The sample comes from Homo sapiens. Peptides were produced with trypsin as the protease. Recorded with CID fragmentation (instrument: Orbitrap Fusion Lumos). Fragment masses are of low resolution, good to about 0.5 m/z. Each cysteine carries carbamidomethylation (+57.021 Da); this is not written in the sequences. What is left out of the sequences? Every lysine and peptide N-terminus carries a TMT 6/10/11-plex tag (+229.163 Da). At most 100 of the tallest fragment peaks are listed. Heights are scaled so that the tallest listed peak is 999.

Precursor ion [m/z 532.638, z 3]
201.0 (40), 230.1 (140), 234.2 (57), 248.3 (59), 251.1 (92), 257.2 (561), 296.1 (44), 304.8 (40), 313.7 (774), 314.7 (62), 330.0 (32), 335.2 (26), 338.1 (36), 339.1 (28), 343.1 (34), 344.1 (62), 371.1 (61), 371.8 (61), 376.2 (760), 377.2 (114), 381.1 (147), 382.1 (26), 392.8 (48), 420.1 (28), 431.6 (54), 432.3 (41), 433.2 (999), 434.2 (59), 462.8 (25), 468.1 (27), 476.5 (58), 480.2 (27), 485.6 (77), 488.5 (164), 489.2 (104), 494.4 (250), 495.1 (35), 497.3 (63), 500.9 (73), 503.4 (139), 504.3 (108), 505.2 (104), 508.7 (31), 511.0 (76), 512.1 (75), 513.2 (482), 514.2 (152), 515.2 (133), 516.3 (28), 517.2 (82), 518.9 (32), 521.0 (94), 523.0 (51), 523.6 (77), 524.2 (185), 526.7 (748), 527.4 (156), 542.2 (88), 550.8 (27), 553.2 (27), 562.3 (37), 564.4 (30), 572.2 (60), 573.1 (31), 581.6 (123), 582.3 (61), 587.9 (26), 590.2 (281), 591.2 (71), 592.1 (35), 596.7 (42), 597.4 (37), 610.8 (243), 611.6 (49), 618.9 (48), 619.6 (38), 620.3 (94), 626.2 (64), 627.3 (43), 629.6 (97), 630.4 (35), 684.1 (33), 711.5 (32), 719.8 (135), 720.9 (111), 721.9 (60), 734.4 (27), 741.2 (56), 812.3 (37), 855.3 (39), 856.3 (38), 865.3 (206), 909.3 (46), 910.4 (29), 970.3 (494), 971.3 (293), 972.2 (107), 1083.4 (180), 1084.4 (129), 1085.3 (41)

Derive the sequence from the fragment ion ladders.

The precursor at m/z 532.638, charge 3+, has a neutral mass of 1594.892 Da.

y ions: C-terminus first, starting mass water plus a proton (19.018):
y1 376.2: +357.2 = K(+229.16)
y2 513.2: +137.0 = H
y3 626.2: +113.0 = L/I
y4 741.2: +115.0 = D
y5 812.3: +71.1 = A
y6 909.3: +97.0 = P
Last y -> MH+ (whole peptide): 686.6 = a gap that this step does not resolve

Reading the b ions from the N-terminus, with a proton (1.007) as the start:
b1 343.1: +342.1 = L/I with the terminal +229.16
b3 590.2: +247.1 = possibly C(+57.02) + S
b? 855.3: +265.1 = possibly H + Q
b? 970.3: +115.0 = D
b? 1083.4: +113.1 = L/I
How far from the last b ion to MH+ minus water? 494.5 = possibly H + K(+229.16)

b 590.2 plus y 909.3 differs from the neutral mass plus two protons by 97.4 = P

Together the steps give L[247.1]PPADLHK, with each open stretch written as its mass. Leu and Ile weigh the same, so both are written L.

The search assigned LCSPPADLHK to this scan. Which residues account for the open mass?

The gap of 247.1 is C(cam)S, calculated 247.063.
Peptide mass: 1594.891 Da (calculated).

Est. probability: 99%
Fragment annotation: y3++ at 313.7; y1 at 376.2; parent-H2O+++ at 526.7; y2++ at 257.2; b7 at 970.3; y2 at 513.2; b7 iso1 at 971.3; b3 at 590.2; b9++ at 610.8; b8 at 1083.4; y2 iso1 at 514.2; b2 or y7++ at 503.4; b8 iso1 at 1084.4; y1 iso1 at 377.2; b8++ at 542.2; b3 iso1 at 591.2; y3 at 626.2; b3-H2O at 572.2; y4 at 741.2; y6 at 909.3; b6 at 855.3; y5 at 812.3; a3 at 562.3; b1 at 343.1; y6 iso1 at 910.4